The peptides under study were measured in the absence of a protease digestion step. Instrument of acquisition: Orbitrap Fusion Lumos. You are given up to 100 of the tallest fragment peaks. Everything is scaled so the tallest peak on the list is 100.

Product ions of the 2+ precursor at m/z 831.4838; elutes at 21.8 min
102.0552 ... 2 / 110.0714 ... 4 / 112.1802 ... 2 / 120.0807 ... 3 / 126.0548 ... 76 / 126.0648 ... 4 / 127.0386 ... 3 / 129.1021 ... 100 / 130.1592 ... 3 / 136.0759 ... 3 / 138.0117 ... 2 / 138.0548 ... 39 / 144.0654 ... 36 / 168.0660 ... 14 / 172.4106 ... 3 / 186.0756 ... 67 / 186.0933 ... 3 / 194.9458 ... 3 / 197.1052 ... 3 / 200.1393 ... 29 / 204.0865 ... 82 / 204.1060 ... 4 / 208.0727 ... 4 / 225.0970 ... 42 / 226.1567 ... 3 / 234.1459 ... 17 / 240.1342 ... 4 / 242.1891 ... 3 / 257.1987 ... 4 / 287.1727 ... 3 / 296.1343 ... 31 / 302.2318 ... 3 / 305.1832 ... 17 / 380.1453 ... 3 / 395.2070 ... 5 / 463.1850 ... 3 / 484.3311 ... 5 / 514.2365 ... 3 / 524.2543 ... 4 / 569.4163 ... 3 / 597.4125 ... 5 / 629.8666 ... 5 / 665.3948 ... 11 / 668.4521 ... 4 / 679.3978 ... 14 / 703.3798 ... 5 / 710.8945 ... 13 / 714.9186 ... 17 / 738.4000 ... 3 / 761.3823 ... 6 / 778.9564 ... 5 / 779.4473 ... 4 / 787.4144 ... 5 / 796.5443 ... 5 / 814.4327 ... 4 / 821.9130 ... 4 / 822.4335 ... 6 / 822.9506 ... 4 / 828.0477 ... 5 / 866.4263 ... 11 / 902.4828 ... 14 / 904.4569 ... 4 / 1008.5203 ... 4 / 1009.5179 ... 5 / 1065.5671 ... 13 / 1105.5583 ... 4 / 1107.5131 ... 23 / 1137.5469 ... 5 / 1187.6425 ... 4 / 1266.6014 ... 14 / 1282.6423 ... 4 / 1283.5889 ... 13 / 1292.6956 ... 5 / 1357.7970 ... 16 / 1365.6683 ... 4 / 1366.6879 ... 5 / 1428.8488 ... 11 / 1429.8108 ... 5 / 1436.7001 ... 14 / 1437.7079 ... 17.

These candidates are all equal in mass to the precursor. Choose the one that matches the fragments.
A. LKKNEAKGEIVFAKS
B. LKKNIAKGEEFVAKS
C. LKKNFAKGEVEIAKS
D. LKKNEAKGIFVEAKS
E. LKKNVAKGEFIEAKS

Option B, LKKNIAKGEEFVAKS. Looking at matched b and y ions, we get 11 for A, 17 for B, 11 for C, 11 for D and 12 for E.

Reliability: 0.99
Interpreted peaks:
mz,ion
305.1832,y3
234.1459,y2
714.9186,b13 2+
1357.7970,b12
679.3978,b12 2+
1065.5671,y10
710.8945,y13 2+
866.4263,y8
1428.8488,b13
629.8666,b11 2+
597.4125,b5
1292.6956,y12
778.9564,b14 2+
484.3311,b4
796.5443,b7
668.4521,b6
287.1727,y3-H2O
242.1891,b2
569.4163,a5
120.0807,imm F
102.0552,imm E